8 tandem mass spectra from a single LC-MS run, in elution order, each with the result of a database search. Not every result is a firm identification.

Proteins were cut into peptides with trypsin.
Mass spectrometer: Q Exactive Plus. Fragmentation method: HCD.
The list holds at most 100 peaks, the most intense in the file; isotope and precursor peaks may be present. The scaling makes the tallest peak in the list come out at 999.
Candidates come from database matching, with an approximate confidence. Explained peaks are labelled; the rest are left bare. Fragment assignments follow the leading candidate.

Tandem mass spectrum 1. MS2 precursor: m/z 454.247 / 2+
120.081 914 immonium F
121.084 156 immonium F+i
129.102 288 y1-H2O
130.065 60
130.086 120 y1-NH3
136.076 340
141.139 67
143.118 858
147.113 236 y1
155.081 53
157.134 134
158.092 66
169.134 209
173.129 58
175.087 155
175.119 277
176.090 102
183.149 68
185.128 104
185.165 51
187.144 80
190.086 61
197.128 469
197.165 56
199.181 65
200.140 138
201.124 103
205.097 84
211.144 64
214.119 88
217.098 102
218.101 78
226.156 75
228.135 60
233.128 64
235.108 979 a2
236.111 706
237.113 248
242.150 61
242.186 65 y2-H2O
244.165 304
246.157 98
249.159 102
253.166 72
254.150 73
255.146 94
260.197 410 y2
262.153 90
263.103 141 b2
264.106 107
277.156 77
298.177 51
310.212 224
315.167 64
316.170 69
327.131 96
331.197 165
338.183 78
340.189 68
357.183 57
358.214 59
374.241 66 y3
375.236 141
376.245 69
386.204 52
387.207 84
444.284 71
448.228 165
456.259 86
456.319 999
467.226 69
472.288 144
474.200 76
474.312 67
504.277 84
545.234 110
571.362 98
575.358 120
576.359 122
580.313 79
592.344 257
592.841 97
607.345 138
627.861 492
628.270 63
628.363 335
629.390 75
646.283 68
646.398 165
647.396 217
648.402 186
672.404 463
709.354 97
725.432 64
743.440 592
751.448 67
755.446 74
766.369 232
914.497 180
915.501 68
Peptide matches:
1. DFATVNIK (confidence 0.60)
2. SLNAFDLK (confidence 0.10)
Measured neutral mass: 906.479 Da

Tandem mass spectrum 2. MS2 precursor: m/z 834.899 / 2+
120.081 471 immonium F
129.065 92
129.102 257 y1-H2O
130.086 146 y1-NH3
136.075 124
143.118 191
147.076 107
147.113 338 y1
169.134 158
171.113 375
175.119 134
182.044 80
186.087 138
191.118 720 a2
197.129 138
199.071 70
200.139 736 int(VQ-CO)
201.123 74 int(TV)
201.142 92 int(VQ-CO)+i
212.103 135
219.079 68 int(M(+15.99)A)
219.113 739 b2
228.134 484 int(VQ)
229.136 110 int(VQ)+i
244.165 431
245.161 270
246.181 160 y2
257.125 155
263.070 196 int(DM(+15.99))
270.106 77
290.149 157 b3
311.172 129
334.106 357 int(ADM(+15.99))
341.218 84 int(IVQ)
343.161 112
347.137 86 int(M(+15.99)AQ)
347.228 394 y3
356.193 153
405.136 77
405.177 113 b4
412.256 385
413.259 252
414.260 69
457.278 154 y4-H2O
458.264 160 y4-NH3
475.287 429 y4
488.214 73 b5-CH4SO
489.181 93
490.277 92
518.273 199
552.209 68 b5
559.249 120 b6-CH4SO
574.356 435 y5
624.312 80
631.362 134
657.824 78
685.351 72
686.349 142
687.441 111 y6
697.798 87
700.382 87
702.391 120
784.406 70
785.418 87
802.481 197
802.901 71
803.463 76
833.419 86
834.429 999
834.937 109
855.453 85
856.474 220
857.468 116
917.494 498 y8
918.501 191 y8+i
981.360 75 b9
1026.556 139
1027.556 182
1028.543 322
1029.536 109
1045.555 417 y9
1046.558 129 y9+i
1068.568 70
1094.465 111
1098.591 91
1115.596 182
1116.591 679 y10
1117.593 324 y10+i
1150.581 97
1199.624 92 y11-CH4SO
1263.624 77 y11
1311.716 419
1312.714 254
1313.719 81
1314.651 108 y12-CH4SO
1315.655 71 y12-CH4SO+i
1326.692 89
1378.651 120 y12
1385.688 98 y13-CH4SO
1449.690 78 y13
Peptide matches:
1. AFADM(+15.99)AQDDIVQTVK selected as M+1 (confidence 0.99)
Matched intensity: 53% | Backbone bonds with an ion: 12 of 14 | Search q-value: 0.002 | Measured neutral mass: 1667.783 Da (M+1 peak)

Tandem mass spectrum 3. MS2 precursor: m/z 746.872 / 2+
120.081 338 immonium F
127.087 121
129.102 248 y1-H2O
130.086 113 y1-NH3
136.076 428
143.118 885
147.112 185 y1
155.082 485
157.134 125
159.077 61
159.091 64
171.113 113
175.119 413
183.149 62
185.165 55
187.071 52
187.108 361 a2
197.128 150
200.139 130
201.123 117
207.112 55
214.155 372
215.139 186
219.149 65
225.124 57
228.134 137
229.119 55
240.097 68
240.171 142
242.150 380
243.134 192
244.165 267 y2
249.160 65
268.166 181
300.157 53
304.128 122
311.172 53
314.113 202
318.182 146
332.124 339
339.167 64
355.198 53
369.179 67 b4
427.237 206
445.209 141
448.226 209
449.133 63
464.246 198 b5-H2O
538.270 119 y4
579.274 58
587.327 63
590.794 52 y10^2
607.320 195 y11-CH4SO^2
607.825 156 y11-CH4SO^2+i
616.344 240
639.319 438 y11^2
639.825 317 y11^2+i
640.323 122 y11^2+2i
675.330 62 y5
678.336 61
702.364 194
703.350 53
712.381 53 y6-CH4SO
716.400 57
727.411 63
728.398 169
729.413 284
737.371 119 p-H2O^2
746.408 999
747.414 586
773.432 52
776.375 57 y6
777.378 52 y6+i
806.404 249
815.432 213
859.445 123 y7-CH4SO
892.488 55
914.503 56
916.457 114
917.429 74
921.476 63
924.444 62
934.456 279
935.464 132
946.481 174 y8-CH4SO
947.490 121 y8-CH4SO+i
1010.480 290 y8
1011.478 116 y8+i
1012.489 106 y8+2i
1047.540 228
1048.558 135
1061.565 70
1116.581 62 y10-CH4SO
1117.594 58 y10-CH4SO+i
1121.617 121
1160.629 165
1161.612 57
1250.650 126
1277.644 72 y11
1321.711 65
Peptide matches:
1. DVPGISFTHFM(+15.99)PK selected as M+1 (confidence 0.98)
Matched intensity: 28% | Backbone bonds with an ion: 9 of 12 | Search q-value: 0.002 | Measured neutral mass: 1491.729 Da (M+1 peak)

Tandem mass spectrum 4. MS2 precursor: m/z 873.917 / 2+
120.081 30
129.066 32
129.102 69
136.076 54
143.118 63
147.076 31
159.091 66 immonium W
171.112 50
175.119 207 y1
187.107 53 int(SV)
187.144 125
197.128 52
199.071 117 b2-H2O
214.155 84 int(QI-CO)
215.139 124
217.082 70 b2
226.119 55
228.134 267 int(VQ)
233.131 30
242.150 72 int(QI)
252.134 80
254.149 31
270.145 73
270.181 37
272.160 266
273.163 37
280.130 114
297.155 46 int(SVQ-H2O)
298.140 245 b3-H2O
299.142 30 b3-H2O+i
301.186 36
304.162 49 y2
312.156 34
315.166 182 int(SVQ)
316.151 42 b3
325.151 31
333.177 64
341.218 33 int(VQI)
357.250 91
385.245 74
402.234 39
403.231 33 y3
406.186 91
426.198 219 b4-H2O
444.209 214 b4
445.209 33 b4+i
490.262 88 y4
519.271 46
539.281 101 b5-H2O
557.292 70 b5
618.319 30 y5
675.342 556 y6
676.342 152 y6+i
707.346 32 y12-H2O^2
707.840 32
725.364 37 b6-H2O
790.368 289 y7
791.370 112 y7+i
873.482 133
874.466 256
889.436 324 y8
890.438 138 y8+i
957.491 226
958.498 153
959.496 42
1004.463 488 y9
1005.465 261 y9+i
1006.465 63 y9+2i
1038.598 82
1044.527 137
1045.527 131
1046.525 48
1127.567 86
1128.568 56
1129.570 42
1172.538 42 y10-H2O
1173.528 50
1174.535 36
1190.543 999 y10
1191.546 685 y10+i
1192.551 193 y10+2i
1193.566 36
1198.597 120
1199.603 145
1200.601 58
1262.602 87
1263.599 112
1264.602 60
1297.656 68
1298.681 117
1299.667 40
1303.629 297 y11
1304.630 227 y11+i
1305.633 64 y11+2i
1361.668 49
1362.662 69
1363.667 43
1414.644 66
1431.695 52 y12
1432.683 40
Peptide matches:
1. ESVQIWDVN(+0.98)GQSVER (confidence 0.99)
Matched intensity: 62% | Backbone bonds with an ion: 13 of 14 | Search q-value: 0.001 | Measured neutral mass: 1745.819 Da

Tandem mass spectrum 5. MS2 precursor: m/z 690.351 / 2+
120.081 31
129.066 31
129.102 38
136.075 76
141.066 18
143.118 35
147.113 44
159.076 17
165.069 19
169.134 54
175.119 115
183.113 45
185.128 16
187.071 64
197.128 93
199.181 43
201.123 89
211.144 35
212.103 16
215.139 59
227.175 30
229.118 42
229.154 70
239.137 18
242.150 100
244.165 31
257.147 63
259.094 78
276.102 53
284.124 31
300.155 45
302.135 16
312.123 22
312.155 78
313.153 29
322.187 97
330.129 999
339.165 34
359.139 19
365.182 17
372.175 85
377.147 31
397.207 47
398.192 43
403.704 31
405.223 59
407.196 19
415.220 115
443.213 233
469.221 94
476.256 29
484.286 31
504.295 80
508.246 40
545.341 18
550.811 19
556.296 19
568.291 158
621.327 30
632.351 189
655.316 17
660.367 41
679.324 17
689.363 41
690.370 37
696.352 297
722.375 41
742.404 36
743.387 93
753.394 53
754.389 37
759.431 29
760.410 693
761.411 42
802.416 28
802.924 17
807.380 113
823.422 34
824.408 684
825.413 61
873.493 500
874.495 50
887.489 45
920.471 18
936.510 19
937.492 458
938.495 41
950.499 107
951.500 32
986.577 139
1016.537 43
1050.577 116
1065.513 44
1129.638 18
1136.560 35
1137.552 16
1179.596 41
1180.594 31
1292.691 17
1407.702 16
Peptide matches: no reliable match
Measured neutral mass: 1378.687 Da

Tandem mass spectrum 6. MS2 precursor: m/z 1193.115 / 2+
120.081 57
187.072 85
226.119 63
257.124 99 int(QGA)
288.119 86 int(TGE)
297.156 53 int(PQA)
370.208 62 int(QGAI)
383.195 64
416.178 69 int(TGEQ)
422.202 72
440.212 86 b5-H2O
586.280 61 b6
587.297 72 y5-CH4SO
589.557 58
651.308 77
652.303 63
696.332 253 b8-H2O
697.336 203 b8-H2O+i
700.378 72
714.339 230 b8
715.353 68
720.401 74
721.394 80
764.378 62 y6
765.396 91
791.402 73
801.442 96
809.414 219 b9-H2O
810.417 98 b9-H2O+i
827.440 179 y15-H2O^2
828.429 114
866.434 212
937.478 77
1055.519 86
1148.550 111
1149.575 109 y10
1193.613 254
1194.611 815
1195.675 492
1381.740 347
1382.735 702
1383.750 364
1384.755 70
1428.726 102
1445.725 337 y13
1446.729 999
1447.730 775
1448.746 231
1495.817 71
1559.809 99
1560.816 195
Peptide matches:
1. GLTGEQGAIIPQANVATLM(+15.99)LDEK (confidence 0.90)
Matched intensity: 24% | Backbone bonds with an ion: 5 of 22 | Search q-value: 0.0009 | Measured neutral mass: 2384.215 Da

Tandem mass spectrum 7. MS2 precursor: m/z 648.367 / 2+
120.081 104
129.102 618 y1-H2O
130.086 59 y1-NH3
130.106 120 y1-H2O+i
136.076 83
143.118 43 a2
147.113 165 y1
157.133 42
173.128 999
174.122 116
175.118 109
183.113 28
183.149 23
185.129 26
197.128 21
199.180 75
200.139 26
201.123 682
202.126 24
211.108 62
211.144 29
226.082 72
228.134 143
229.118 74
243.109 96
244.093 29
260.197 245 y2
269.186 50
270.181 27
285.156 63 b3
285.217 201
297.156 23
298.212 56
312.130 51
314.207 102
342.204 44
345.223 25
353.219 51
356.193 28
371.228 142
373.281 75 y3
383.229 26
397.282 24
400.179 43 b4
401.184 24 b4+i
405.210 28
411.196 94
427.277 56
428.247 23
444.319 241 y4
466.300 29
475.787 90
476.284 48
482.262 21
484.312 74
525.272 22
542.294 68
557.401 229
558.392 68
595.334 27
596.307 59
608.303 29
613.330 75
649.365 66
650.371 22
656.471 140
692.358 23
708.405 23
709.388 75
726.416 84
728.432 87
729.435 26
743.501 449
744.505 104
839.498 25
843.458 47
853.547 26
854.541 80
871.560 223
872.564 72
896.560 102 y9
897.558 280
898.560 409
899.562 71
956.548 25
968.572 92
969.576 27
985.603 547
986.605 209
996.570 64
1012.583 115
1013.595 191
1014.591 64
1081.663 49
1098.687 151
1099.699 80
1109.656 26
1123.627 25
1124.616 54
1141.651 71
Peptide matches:
1. IGNDQGVAPAILK (confidence 0.65)
Measured neutral mass: 1294.719 Da

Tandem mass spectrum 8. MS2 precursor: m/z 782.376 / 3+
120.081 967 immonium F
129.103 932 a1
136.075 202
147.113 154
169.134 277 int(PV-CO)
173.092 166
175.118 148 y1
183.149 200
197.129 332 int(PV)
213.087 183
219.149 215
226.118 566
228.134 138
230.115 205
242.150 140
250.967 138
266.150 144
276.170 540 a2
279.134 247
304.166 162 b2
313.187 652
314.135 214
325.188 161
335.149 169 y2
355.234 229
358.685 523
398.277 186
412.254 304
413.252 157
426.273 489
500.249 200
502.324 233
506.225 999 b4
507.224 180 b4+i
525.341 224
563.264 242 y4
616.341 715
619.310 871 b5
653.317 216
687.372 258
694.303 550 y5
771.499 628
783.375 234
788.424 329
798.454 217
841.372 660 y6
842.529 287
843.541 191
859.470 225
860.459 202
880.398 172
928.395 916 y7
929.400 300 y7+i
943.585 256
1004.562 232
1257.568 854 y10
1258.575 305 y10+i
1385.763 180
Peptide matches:
1. (+57.02)-VFSDLPVSSVTDLSFMEVC(+57.02)R (confidence 0.70)
Measured neutral mass: 2344.106 Da